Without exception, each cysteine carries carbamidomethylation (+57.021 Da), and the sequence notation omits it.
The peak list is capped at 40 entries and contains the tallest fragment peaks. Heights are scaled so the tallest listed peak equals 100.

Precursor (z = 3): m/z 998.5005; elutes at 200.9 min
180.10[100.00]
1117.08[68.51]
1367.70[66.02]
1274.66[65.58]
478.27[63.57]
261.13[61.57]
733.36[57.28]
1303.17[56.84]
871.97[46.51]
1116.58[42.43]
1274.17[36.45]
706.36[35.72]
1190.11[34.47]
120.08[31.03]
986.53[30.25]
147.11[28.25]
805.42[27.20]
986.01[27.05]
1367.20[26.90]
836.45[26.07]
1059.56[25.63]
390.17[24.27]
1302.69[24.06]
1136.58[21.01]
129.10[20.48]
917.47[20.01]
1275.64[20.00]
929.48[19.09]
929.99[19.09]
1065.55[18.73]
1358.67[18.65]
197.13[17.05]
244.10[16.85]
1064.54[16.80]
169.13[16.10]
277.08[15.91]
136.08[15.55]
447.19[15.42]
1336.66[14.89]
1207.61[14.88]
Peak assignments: 120.08 [imm F] | 129.10 [y1-H2O] | 136.08 [imm Y] | 147.11 [y1] | 197.13 [b2-CH4SO] | 261.13 [b2] | 277.08 [M(ox)E internal] | 390.17 [b3] | 447.19 [b4] | 478.27 [y4] | 706.36 [y6] | 805.42 [y7] | 836.45 [y16++] | 871.97 [y17++] | 929.48 [y18++] | 986.01 [y19++] | 1059.56 [y20++] | 1116.58 [y21++] | 1117.08 [y21++ iso1] | 1190.11 [y22++] | 1274.17 [y24++] | 1274.66 [y24++ iso1] | 1302.69 [y25++] | 1358.67 [y26-NH3++] | 1367.20 [y26++] | 1367.70 [y26++ iso1]
Proposed peptide: IM(ox)EGPAFNFLDAPAVRVTGADVPMPYAK [99%]
Precursor error: -1.0 ppm; Matched intensity: 68%; Protein match: Pyruvate dehydrogenase E1 component subunit beta, mitochondrial (PDHB, P11177); Location: 309-336; Protein's organism: Homo sapiens; Observed mass: 2992.480 Da; Order not fixed by the main ion series: I1-M2, P5-A6, P13-D21, P23-M24, P25-A27

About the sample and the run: Species: Homo sapiens. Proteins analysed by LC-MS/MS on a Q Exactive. Recorded for this sample: method: Q Exactive, LC-MS/MS. Proteins were proteolysed with trypsin. The method of fragmentation was HCD.